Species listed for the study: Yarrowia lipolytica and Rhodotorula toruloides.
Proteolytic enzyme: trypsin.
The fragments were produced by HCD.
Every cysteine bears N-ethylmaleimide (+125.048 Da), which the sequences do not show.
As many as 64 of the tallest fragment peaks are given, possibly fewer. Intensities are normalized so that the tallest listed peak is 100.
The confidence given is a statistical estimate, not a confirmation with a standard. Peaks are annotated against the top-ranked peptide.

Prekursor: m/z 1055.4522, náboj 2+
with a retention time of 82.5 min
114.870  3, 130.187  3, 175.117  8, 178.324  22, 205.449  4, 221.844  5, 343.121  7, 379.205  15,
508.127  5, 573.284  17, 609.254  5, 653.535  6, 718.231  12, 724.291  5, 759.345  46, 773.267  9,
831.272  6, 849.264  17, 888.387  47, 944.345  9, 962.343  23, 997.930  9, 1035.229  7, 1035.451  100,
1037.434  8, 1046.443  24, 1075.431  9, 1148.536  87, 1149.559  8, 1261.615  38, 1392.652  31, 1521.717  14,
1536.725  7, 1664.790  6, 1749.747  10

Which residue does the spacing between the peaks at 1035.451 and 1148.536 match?
The residue matching the gap of 113.085 is leucine or isoleucine (L/I), residue mass 113.084.

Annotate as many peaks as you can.
175.12: y1
343.12: b4-H2O
379.21: y3
573.28: y5
718.23: b6
759.35: y7
849.26: b7
888.39: y8
944.35: b8-H2O
962.34: b8
997.93: y17^2+
1035.45: y9
1046.44: parent-H2O^2+
1075.43: b9
1148.54: y10
1261.62: y11
1392.65: y12
1521.72: y13
1749.75: y14

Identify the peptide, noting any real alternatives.
* N[Deamidated]GSTCEMLLFEGEGHGFR [probable]
* N[Deamidated]GSTCEMILFEGEGHGFR [unlikely]
The sequence fits with Ile and with Leu.

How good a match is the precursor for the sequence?
The calculated m/z is 1055.4539, so the error is -1.6 ppm.

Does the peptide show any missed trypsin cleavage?
No site was missed.